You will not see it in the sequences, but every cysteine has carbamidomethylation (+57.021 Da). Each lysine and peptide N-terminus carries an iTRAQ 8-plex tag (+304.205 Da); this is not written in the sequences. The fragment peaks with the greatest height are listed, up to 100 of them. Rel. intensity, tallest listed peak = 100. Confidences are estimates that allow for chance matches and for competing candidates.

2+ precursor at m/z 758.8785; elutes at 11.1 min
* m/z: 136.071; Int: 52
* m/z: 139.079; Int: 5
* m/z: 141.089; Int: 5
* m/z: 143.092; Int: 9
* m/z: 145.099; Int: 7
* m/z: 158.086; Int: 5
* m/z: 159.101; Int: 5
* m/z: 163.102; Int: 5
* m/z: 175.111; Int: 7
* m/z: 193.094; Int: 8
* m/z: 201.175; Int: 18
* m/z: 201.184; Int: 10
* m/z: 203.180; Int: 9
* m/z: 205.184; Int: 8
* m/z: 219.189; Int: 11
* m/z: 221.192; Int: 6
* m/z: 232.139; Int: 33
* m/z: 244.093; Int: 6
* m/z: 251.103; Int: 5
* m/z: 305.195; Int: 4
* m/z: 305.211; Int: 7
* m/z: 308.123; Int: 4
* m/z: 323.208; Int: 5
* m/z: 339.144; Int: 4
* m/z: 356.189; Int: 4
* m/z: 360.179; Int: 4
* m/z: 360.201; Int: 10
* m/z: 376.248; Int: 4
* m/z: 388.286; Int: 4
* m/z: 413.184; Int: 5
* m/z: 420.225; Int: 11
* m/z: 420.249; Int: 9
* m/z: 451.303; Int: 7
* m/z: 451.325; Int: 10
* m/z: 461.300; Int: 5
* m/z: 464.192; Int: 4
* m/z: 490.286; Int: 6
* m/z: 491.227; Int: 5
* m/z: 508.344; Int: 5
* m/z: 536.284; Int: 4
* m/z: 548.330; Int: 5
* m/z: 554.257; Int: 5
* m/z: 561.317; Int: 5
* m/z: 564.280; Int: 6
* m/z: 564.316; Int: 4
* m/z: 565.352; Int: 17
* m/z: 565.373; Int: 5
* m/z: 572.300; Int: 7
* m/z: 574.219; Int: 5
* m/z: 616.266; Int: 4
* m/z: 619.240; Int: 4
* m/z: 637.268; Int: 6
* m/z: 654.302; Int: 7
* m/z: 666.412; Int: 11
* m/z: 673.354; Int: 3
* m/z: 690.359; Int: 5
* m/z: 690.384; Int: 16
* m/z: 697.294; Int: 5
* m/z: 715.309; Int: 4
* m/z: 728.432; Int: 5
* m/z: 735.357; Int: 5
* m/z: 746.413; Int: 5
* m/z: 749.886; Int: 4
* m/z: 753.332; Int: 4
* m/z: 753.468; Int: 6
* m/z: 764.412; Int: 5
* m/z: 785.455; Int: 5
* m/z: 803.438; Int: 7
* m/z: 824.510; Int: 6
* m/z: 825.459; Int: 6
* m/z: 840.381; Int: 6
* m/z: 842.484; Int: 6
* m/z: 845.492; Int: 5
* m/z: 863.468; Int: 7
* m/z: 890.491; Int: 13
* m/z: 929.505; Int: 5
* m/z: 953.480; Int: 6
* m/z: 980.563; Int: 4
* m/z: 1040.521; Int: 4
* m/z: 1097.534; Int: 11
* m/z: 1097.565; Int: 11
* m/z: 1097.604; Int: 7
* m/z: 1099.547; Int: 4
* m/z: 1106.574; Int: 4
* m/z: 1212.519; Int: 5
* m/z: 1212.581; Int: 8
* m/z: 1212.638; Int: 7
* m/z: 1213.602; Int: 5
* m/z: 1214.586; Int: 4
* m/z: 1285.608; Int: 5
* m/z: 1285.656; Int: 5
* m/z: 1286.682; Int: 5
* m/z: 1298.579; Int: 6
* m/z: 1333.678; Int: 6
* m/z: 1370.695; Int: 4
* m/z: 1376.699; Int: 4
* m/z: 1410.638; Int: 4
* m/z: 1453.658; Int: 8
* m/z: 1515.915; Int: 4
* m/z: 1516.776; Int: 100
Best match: DGSLSVYSGDGR
Assignment confidence: 0.90
Modifications: only the fixed ones | Molecular formula: C56[13C]7H101N18[15N]O24 | Theoretical neutral mass: 1515.7472 Da | Mass error: -3.1 ppm | Cleavages seen: 8 of 11 | Measured neutral mass: 1515.742 Da
What each peak is: 232.14 -> y2 | 305.21 -> whole tag | 491.23 -> y5 | 637.27 -> y6-NH3 | 746.41 -> b5-H2O | 749.89 -> precursor-H2O^2+ | 764.41 -> b5 | 840.38 -> y8 | 863.47 -> b6 | 953.48 -> y9 | 1040.52 -> y10 | 1097.53 -> y11 | 1285.61 -> b10

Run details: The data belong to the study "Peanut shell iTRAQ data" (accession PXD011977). The material is from Arachis hypogaea. The sample: run type: fraction series; material: shell; extract: high-pH reversed-phase peptide fraction; itraq channels: mixed treatment conditions. The digestion used trypsin. These spectra were measured on TripleTOF 5600.